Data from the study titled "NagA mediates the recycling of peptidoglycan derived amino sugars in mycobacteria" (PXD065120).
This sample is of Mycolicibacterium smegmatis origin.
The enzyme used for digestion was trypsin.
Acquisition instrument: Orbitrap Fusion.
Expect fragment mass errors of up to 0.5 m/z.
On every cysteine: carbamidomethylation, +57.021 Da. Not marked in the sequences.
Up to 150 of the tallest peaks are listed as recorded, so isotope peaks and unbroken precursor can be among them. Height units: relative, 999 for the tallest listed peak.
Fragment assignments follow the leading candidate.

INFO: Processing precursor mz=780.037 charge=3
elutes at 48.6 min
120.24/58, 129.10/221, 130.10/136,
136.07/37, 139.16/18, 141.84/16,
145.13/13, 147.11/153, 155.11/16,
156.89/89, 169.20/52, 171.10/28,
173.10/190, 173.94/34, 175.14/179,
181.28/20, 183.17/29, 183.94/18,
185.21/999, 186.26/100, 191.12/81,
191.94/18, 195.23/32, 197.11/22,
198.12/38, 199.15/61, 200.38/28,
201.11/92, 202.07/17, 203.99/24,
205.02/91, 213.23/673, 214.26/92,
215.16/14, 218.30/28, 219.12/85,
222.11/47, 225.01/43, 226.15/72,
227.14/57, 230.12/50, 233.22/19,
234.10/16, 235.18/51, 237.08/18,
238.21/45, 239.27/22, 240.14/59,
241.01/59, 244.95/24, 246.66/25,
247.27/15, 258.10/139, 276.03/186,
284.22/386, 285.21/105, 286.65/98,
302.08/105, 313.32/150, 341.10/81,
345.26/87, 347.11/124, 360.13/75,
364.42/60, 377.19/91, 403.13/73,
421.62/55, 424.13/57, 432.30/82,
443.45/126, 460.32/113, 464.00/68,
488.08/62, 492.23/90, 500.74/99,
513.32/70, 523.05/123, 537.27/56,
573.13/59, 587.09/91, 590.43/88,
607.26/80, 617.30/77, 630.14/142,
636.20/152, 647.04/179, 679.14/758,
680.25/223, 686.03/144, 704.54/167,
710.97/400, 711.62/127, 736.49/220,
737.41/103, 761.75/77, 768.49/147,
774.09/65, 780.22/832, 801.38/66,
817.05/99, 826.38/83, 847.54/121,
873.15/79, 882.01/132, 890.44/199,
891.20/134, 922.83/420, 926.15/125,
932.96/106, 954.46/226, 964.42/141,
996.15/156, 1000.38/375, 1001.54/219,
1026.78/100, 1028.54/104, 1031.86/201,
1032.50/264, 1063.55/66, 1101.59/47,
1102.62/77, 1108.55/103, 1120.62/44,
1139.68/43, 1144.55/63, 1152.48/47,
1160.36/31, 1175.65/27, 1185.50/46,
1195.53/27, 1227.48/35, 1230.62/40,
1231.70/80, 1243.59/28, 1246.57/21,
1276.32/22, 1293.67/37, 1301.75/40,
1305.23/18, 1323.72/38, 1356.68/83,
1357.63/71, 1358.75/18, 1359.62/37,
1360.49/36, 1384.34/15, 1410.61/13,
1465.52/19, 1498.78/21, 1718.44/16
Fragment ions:
ion	m/z
immonium F	120.24
y3++	173.10
y1	175.14
a2	185.21
b2-H2O	195.23
b2	213.23
y4++	246.66
b3	284.22
y3	345.26
y4	492.23
y18+++	686.03
y12++	710.97
y13++	768.49
y14-H2O++	817.05
y7	847.54
y15++ or a9	890.44
y16++	926.15
y17++	954.46
y19++	1063.55
b11	1102.62
y9	1108.55
b12	1230.62
y11	1323.72
Top hit: VIAFGAEDDPSKFNM[Oxidation]AHM[Oxidation]GLR
Estimated confidence: confident, 99%
Close rivals: n/a
Modified residues: oxidation on M15 and oxidation on M18
Chemical formula: C101H156N28O32S2
Intensity explained: 28%
Cleavages seen: 13 of 20
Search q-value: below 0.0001
Source protein: glycogen phosphorylase (MSMEG_4915, A0R1Y2)
Location: 361-381
Stretches of unproven order: V1-I2, A6-D8, F13-N14, M15-H17, G19-L20